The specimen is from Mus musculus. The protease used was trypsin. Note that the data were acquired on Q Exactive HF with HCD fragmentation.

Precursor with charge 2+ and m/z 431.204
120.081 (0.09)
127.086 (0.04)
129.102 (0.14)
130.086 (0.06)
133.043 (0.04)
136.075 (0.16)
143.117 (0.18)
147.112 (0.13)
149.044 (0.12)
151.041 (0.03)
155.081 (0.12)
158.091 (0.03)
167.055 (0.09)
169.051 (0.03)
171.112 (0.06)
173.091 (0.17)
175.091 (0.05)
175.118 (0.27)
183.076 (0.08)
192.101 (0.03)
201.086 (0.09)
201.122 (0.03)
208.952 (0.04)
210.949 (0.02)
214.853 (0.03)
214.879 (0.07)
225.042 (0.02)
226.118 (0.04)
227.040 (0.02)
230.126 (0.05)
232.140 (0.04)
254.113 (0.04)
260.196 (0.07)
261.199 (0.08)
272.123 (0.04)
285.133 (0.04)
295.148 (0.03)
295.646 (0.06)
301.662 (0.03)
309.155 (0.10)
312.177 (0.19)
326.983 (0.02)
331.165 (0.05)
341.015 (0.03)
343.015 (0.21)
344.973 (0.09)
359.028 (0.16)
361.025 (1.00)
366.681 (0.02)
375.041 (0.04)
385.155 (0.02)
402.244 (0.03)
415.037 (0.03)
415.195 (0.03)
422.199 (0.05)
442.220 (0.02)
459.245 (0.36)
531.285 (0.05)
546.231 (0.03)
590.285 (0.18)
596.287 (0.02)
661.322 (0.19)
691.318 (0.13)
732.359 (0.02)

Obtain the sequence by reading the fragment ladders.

Precursor m/z = 431.204, charge = 2+, neutral mass = 860.393 Da.

The y-ion series, read from the C-terminus, with a start of 19.018 (water plus a proton):
y1 175.118: +156.100 = R
y2 312.177: +137.059 = H
y3 459.245: +147.068 = F
y4 590.285: +131.040 = M
y5 661.322: +71.037 = A
y6 732.359: +71.037 = A
From the last y ion to the intact peptide (MH+): 129.04 = E

In the b series, reading runs from the N-terminus and begins at a proton (1.007):
b2 201.086: +200.079 = possibly A + E
b3 272.123: +71.037 = A

We match the spectrum to EAAMFHR, calculated mass 860.396 Da.

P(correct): 99%
Fragment assignments:
mz,ion
120.08,imm F
158.09,y1-NH3
173.09,a2
175.12,y1
183.08,b2-H2O
201.09,b2
254.11,b3-H2O
272.12,b3
295.15,y2-NH3
295.65,y4(2+)
312.18,y2
331.17,y5(2+)
366.68,y6(2+)
385.16,b4-H2O
422.20,precursor-H2O(2+)
442.22,y3-NH3
459.25,y3
590.29,y4
661.32,y5
732.36,y6